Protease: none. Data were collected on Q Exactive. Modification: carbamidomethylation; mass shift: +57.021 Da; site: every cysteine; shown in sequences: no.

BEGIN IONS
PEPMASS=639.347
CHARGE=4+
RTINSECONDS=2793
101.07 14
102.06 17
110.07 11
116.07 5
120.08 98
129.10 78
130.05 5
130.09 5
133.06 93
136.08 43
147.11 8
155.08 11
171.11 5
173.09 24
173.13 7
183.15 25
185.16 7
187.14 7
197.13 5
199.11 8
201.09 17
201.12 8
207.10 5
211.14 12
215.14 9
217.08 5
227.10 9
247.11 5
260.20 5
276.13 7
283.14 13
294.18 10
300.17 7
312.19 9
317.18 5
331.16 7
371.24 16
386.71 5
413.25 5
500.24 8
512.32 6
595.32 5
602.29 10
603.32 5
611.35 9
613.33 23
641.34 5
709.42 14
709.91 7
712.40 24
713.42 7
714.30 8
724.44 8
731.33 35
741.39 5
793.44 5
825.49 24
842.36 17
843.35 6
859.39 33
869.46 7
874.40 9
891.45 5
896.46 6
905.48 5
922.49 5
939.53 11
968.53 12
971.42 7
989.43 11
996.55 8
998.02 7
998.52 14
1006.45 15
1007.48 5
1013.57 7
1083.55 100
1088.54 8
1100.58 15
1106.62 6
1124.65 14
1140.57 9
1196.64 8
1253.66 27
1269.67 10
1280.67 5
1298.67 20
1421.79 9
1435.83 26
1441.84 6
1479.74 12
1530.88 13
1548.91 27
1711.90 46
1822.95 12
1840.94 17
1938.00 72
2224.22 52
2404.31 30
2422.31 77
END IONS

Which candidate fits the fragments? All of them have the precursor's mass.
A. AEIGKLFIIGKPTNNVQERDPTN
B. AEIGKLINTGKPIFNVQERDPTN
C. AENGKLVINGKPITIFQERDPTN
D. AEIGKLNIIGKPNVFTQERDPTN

AENGKLVINGKPITIFQERDPTN, listed as C. Compare the matched b and y ions: 8 for A, 8 for B, 20 for C and 9 for D.

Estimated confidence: 0.99
Labelled peaks:
imm Q 101.07
imm E 102.06
imm F 120.08
y(1) 133.06
internal PT-CO 171.11
a(2) 173.09
internal PI-CO 183.15
internal IT-CO 187.14
internal IT-H2O 197.13
internal PT 199.11
b(2) 201.09
internal PI 211.14
internal IT 215.14
y(2)-NH3 217.08
internal FQ 276.13
internal PIT-H2O 294.18
internal NGK 300.17
internal PIT 312.19
y(3) 331.16
b(8)^2 413.25
b(5) 500.24
b(6)-H2O 595.32
y(5) 602.29
b(12)^2 611.35
b(6) 613.33
b(14)-H2O^2 709.42
b(14)-NH3^2 709.91
b(7) 712.40
y(6)-NH3 714.30
y(6) 731.33
b(8) 825.49
y(7)-NH3 842.36
y(7) 859.39
b(9)-NH3 922.49
b(9) 939.53
b(18)-NH3^2 968.53
y(8)-NH3 989.43
b(10) 996.55
y(8) 1006.45
b(11)-H2O 1106.62
b(11) 1124.65
b(14) 1435.83
b(15)-H2O 1530.88
b(15) 1548.91
y(15)-H2O 1711.90
b(20) 2224.22
b(22)-H2O 2404.31
b(22) 2422.31